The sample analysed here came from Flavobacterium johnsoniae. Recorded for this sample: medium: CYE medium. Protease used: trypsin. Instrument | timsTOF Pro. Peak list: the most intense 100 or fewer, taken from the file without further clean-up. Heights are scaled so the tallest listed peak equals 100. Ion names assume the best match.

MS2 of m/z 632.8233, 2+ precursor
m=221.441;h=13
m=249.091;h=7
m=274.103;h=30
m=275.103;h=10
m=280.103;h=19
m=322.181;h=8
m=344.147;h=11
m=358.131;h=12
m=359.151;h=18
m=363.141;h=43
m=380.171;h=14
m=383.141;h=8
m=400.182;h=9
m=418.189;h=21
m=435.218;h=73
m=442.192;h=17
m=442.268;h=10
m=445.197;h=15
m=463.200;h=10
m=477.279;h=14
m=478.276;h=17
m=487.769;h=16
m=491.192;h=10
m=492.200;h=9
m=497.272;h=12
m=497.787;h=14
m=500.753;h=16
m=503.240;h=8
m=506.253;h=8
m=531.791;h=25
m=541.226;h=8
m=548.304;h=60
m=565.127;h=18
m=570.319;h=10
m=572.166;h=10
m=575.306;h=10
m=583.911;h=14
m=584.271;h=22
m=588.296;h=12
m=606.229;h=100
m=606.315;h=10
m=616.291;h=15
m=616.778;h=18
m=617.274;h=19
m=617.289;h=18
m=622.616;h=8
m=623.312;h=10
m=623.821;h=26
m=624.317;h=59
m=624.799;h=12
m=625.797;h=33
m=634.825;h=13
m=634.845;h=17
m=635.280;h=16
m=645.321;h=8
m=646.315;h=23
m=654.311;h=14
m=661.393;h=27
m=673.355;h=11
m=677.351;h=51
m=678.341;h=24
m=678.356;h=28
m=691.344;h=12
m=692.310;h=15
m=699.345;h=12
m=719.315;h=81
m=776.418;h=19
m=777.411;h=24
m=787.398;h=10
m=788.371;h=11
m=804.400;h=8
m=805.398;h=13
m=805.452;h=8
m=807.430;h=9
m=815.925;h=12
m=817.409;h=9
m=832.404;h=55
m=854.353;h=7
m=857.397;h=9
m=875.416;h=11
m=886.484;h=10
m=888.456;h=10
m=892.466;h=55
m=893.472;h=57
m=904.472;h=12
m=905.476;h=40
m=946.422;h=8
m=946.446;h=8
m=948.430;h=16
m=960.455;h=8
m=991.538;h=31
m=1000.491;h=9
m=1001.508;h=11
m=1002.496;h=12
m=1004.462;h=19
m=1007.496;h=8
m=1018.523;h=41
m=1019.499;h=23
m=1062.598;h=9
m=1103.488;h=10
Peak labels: 606.315 is y6, 677.351 is y7 +A, 805.452 is y8 +K, 892.466 is y9 +S, 991.538 is y10 +V, 1062.598 is y11 +A, 531.791 is y11^2, 575.306 is y12^2 +S, 274.103 is b3 +DSA, 588.296 is b6 +VSK, 788.371 is b8 +AE, 875.416 is b9 +S, 946.446 is b10 +A, 487.769 is y10-17^2, 442.192 is b5-18, 857.397 is b9-18, 623.821 is precursor-18^2, 624.317 is precursor-17^2, 678.356 is y7 13C, 893.472 is y9 13C
Candidate sequences: {"DSAVSKAESAATK": "very high, 99%"}
Modified residues: none
Molecular formula: C51H89N15O22
Mass error: +1.1 ppm
Intensity explained: 25%
Bonds covered: 10 of 12
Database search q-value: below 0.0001
Source protein: Late embryogenesis abundant protein (SAMN05444388_101126, A0A1M6RQP1)
Position in protein: 51-63
Taxon: Flavobacterium johnsoniae
Observed mass: 1263.632 Da